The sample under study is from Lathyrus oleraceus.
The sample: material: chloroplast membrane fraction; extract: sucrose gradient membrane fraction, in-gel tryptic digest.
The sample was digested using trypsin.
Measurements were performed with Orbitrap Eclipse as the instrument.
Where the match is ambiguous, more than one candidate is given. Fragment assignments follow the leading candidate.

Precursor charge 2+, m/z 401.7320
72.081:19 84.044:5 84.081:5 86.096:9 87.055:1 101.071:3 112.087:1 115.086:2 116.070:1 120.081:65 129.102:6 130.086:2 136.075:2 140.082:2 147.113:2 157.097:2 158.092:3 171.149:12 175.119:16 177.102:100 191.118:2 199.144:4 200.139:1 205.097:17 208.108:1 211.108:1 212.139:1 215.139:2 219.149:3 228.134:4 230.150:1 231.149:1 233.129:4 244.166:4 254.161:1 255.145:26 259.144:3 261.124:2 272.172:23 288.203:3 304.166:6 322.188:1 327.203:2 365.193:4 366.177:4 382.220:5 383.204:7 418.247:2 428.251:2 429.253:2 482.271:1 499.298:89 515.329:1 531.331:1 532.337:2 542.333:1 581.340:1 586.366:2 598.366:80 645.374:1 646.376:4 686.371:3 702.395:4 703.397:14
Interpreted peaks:
y1 +R	175.119
y2 +P	272.172
y4 +VQ	499.298
y5 +V	598.366
b2 +GF	205.097
b3 +V	304.166
y1-NH3	158.092
y2-H2O	254.161
y2-NH3	255.145
y3-H2O	382.220
y3-NH3	383.204
y4-NH3	482.271
y5-NH3	581.340
a2	177.102
internal-VV-CO	171.149
internal-VV	199.144
internal-VQ-CO	200.139
internal-VQ	228.134
internal-VVQ	327.203
imm(V)	72.081
imm(Q-NH3)	84.044
imm(Q)	101.071
imm(R-NH3)	112.087
imm(F)	120.081
Match: GFVVQPR, probability 90%
Modifications: none | Formula: C37H59N11O9 | Precursor error: -0.3 ppm | Share of listed intensity explained: 81% | Bond coverage: 4 of 6 | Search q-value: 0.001 | Protein: Embryo defective 1703 (KIW84_045466, A0A9D4XNW4)